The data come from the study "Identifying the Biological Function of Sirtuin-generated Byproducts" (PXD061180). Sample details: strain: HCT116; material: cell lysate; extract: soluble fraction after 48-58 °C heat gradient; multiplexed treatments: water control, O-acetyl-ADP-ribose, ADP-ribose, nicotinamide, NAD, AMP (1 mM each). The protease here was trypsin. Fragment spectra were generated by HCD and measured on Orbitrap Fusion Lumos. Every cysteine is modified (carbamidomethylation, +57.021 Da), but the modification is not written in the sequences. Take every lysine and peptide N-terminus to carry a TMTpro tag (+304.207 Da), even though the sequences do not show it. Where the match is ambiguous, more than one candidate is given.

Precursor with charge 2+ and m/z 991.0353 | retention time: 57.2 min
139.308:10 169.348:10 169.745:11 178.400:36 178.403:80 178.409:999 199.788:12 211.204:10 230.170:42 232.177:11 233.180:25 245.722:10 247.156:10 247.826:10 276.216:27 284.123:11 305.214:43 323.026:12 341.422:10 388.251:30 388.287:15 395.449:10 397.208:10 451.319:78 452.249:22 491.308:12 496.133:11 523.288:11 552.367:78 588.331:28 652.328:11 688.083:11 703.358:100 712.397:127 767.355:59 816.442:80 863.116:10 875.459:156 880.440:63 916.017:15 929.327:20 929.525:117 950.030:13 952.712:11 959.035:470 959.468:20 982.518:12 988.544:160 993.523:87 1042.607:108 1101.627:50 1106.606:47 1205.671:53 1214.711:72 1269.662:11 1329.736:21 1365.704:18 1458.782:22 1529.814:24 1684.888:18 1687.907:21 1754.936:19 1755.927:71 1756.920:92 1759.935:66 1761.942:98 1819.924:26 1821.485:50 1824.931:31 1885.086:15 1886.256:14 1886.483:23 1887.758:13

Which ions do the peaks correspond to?
ion	m/z
y1 +K	451.319
y2 +T	552.367
y3 +C	712.397
y4 +Y	875.459
y5 +L	988.544
y6 +I	1101.627
y7 +L	1214.711
y8 +D	1329.736
y9 +E	1458.782
y10 +A	1529.814
b1 +M(ox)	452.249
b2 +A	523.288
b3 +E	652.328
b4 +D	767.355
b5 +L	880.440
b6 +I	993.523
b7 +L	1106.606
b8 +Y	1269.662
b3-CH4SO	588.331
b4-CH4SO	703.358
b5-CH4SO	816.442
b6-CH4SO	929.525
b7-CH4SO	1042.607
b8-CH4SO	1205.671
b9-CH4SO	1365.704
precursor-CH4SO^2	959.035
precursor-NH3^2	982.518
whole tag	305.214

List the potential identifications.
M(ox)AEDLILYCTK - very strong